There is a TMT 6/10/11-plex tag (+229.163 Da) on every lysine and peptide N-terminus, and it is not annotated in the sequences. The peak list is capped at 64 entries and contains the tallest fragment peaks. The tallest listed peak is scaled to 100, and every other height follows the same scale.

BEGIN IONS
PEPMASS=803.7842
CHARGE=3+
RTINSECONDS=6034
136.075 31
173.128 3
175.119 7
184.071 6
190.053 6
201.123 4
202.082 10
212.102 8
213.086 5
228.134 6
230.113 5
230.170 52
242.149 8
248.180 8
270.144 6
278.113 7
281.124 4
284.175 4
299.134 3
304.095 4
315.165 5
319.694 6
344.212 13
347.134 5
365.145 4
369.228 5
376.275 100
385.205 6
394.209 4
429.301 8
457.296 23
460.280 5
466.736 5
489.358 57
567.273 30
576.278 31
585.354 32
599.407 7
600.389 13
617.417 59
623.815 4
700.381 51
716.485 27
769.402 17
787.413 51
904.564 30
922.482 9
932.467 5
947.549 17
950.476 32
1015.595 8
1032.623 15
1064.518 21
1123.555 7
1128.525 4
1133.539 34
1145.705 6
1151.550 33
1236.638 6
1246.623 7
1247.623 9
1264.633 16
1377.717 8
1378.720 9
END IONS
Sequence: NIQDSYNSLLQTSVQIK - high, 99%
Modifications: only the fixed ones | Monoisotopic mass: 2408.3317 Da | Precursor mass error: -0.4 ppm | Bond coverage: 15 of 16 | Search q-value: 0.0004 | Organism: Drosophila melanogaster | Measured neutral mass: 2408.331 Da
Annotation:
ion	m/z
Imm-Y	136.08
internal-SL-CO	173.13
internal-NS-H2O	184.07
internal-SL	201.12
internal-NS	202.08
internal-QT-H2O	212.10
internal-VQ	228.13
internal-QT	230.11
tag ion	230.17
internal-IQ	242.15
internal-YN	278.11
internal-NSL	315.17
b1	344.21
internal-SYN-H2O	347.13
internal-SYN	365.15
y1	376.28
a2	429.30
b2	457.30
y2	489.36
b3	585.35
y3-H2O	599.41
y3-NH3	600.39
y3	617.42
b4	700.38
y4	716.49
b5-H2O	769.40
b5	787.41
y6	904.56
a6	922.48
b6-H2O	932.47
b6	950.48
y7-NH3	1015.60
y7	1032.62
b7	1064.52
a8	1123.56
b8-H2O	1133.54
y8	1145.71
b8	1151.55
a9	1236.64
b9-H2O	1246.62
b9-H2O M+1	1247.62
b9	1264.63
b10	1377.72
b10 M+1	1378.72

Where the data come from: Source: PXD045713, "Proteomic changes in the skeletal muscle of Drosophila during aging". This one is from Drosophila melanogaster. Sample conditions: run type: fraction series; strain: w1118; material: thorax (skeletal muscle), male; mixed conditions: age 1 week and 8 weeks; fraction: 2. Protein digestion was performed with trypsin. The instrument was Orbitrap Fusion, and the fragmentation method was HCD.